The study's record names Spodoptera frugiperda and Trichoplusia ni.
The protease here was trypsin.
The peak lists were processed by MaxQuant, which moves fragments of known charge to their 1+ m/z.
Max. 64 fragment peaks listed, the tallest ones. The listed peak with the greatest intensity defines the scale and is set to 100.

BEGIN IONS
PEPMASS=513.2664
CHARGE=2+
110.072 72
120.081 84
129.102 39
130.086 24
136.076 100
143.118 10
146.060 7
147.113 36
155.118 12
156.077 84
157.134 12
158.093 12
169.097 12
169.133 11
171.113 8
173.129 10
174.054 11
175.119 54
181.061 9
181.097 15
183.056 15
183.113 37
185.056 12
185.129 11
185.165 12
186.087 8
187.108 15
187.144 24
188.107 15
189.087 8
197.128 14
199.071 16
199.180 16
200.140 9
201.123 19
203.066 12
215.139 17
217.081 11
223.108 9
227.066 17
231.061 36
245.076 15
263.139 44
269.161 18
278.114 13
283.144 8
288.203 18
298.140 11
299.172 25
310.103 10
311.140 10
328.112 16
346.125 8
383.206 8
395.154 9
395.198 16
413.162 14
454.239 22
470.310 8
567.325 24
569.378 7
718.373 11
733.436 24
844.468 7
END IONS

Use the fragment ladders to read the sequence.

Converting the precursor at m/z 513.2664 (2+) to neutral mass gives 1024.518 Da.

y-ion series, C-terminus onward, starting at 19.018 (water plus a proton):
y1 156.077: +137.059 = H
y2 269.161: +113.084 = L/I
y3 383.206: +114.045 = N
y4 454.239: +71.033 = A
y5 567.325: +113.086 = L/I
Subtracting the last y ion from MH+: 458.20 = a stretch of undetermined residues

b series from the N-terminal end, starting value H+ (1.007):
b2 245.076: +244.069 = a gap that fits D + E, or M(+15.99) + P (order open)
b3 346.125: +101.049 = T

b 346.125 plus y 567.325 differs from the neutral mass plus two protons by 113.08 = L/I

These steps get as far as [244.069]TLLANLH, leaving the gaps open. I and L are not distinguished.

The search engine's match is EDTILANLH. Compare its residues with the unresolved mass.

ED weighs 244.070, for the gap of 244.069.
The whole peptide comes to 1024.519 Da, against 1024.518 measured.

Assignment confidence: very high, 99%
Assignments:
156.077,y1
269.161,y2
383.206,y3
454.239,y4
567.325,y5
245.076,b2
346.125,b3
227.066,b2-H2O
328.112,b3-H2O
217.081,a2
299.172,LAN internal
110.072,imm H